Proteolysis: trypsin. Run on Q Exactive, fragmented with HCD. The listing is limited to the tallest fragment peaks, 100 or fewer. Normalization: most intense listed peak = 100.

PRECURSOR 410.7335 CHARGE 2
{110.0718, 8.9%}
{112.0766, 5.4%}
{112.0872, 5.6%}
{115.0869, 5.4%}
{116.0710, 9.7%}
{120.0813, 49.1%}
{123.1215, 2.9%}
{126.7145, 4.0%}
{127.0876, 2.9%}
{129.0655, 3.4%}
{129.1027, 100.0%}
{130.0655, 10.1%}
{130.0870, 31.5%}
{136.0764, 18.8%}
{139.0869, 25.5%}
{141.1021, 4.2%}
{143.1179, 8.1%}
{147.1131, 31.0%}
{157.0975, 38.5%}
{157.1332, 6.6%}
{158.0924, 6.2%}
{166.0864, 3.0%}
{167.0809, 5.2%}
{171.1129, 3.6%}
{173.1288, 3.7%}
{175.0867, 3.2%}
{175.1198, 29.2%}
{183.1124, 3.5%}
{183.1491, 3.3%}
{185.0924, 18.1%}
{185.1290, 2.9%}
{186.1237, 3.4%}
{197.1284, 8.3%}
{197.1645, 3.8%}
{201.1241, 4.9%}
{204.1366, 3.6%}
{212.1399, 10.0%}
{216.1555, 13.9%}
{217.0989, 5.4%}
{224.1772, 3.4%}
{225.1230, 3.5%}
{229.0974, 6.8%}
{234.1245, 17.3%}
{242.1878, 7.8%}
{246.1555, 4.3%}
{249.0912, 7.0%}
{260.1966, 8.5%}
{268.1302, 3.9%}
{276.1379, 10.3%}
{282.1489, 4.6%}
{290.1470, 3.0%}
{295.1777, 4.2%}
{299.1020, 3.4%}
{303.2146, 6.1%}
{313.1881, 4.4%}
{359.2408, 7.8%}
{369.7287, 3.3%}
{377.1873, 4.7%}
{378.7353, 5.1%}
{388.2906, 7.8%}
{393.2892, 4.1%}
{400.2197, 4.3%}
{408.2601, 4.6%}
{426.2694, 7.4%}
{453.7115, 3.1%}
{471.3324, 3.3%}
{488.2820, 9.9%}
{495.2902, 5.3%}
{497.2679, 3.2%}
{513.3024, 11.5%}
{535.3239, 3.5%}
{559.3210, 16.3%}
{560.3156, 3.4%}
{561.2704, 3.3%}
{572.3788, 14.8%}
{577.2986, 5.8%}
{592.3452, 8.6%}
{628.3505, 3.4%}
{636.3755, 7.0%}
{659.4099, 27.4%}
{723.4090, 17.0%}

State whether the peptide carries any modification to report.
Yes, the peptide bears oxidation on M4.

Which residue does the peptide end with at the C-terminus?
Lysine, i.e. K.

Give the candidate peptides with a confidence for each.
PSTM[+15.9949]KIK
Confidence in the match: almost certain

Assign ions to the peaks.
y1-18 (129.10) | y1-17 (130.09) | y1 (147.11) | a2 (157.10) | b2-18 (167.08) | b2 (185.09) | y2-18 (242.19) | y2 (260.20) | b3-18 (268.13) | int(TM[+15.9949]K) (377.19) | precursor-64(2+) (378.74) | y3 (388.29) | y4-64 (471.33) | y4 (535.32) | b5 (561.27) | y5-64 (572.38) | y5 (636.38) | y6-64 (659.41) | y6 (723.41)

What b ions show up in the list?
b2 and b5.

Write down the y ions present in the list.
y1, y2, y3, y4, y5 and y6.